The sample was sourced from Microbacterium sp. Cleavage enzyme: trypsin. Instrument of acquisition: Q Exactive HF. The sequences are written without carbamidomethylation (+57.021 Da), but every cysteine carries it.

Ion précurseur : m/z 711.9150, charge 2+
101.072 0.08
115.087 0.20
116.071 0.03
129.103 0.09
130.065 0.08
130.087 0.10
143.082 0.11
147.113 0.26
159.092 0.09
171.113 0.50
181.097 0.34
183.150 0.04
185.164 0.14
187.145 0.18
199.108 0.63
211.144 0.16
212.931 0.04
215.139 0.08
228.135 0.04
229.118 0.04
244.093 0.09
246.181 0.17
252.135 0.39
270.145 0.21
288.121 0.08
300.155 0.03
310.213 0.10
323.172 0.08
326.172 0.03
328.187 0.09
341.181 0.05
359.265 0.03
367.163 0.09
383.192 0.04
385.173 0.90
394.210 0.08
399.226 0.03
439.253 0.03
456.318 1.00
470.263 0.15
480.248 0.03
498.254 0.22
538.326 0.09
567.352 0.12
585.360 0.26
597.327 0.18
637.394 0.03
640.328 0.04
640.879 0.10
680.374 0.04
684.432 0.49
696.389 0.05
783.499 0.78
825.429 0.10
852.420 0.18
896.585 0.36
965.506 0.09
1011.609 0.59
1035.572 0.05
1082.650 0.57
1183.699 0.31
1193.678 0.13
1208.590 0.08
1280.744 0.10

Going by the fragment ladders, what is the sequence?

At charge 2+, a precursor m/z of 711.9150 gives a neutral mass of 1421.815 Da.

y-ion series, C-terminus onward, starting at 19.018 (water plus a proton):
y1 147.113: +128.095 = K
y2 246.181: +99.068 = V
y3 359.265: +113.084 = L/I
y4 456.318: +97.053 = P
y5 585.360: +129.042 = E
y6 684.432: +99.072 = V
y7 783.499: +99.067 = V
y8 896.585: +113.086 = L/I
y9 1011.609: +115.024 = D
y10 1082.650: +71.041 = A
y11 1183.699: +101.049 = T
y12 1280.744: +97.045 = P
Delta mass, final y ion to intact peptide (MH+): 142.08 = maybe A + A

From the N-terminus, the b series, with one proton (1.007) as its origin:
b2 143.082: +142.075 = maybe A + A
b4 341.181: +198.099 = perhaps P + T (order unknown)
b? 640.328: +299.147 = perhaps L/I + W (order unknown)

These steps get as far as <142.075>PTADLVVEPLVK, leaving the gaps open. L = Leu or Ile.

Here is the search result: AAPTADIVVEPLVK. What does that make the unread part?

142.075 = AA (calculated 142.074)
Total: 1421.813 Da calculated, 1421.815 Da from the precursor.

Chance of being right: 0.99
Assignments: [(456.32, "y4"), (385.17, "int. PTAD"), (783.50, "y7"), (199.11, "int. PT"), (1011.61, "y9"), (1082.65, "y10"), (171.11, "int. PT-CO"), (684.43, "y6"), (252.14, "int. APT-H2O"), (896.59, "y8"), (181.10, "int. PT-H2O"), (1183.70, "y11"), (585.36, "y5"), (147.11, "y1"), (498.25, "int. PTADI"), (270.15, "int. APT"), (115.09, "a2"), (597.33, "int. PTADIV"), (246.18, "y2"), (211.14, "int. PL"), (567.35, "y5-H2O"), (143.08, "b2"), (310.21, "int. PLV"), (1280.74, "y12"), (130.09, "y1-NH3"), (640.88, "y12++"), (129.10, "y1-H2O"), (328.19, "int. DIV"), (394.21, "b5-H2O"), (323.17, "b4-H2O"), (288.12, "int. TAD"), (341.18, "b4"), (229.12, "int. DI"), (183.15, "int. PL-CO"), (640.33, "b7"), (300.16, "int. ADI"), (359.27, "y3"), (326.17, "int. VEP"), (439.25, "int. VEPL"), (399.23, "int. ADIV")]
Likely co-fragmented peptide: TLDQIGDTFGVTR (2+, m/z 711.87): b2 215.14, y6 680.37, y8 852.42, y9 965.51, y11 1208.59